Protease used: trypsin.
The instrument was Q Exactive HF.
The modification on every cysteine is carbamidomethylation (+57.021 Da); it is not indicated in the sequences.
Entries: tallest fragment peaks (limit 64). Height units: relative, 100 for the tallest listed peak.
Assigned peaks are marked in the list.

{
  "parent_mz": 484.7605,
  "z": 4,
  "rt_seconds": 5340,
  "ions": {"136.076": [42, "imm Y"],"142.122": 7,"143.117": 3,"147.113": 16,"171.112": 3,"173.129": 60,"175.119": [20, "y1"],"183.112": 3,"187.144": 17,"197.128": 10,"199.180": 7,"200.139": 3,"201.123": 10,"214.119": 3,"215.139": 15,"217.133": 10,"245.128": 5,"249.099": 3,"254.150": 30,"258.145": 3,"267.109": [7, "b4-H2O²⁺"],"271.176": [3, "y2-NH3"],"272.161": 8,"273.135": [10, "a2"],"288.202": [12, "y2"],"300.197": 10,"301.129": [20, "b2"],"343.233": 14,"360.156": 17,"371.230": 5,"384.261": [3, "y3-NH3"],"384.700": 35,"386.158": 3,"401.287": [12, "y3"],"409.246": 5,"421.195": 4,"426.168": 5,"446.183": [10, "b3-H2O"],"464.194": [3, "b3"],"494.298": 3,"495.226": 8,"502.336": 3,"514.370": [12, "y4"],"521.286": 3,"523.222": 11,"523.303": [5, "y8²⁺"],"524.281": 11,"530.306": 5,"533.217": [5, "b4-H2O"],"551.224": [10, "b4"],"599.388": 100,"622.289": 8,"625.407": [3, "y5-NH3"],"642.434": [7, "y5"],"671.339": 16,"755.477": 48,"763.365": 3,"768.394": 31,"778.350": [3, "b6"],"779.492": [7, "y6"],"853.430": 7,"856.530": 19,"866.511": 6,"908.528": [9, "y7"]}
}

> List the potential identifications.
HYYSLNIHEHQLLLR
Probability: 99%
Probably mixed in: LTGVPTLIR (2+), giving b2 215.139, b3 272.161, b4 371.230, y4 502.336, y5 599.388, y7 755.477, y8 856.530